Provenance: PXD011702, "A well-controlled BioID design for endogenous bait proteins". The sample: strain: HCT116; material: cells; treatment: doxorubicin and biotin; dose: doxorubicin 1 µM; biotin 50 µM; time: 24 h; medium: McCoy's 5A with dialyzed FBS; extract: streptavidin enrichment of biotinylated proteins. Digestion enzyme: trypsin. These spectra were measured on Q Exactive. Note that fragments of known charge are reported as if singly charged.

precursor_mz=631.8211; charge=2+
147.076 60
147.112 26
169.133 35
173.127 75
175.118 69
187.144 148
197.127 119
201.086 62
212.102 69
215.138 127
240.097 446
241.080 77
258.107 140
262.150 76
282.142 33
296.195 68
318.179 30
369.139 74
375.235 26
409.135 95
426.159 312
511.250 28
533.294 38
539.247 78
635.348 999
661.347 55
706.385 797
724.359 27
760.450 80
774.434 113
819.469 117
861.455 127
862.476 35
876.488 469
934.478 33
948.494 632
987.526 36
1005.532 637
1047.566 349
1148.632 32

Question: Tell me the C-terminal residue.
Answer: Arginine (R).

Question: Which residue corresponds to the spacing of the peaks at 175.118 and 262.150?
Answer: The gap is 87.032, which matches serine (S), residue mass 87.032.

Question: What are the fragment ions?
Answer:
  175.118 y(1)
  262.150 y(2)
  375.235 y(3)
  635.348 y(5)
  318.179 y(5)^2+
  706.385 y(6)
  819.469 y(7)
  876.488 y(8)
  1005.532 y(9)
  258.107 b(2)
  987.526 y(9)-18
  240.097 b(2)-18
  241.080 b(2)-17
  369.139 b(3)-18
  426.159 b(4)-18
  539.247 b(5)-18

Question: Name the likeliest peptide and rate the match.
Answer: EQEGLAPYLSR [0.99]

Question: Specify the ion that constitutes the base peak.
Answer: m/z 635.348 is labelled y(5), which refers to the last 5 residues (PYLSR), charge 1+.

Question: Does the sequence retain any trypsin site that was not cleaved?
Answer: Missed cleavages: none.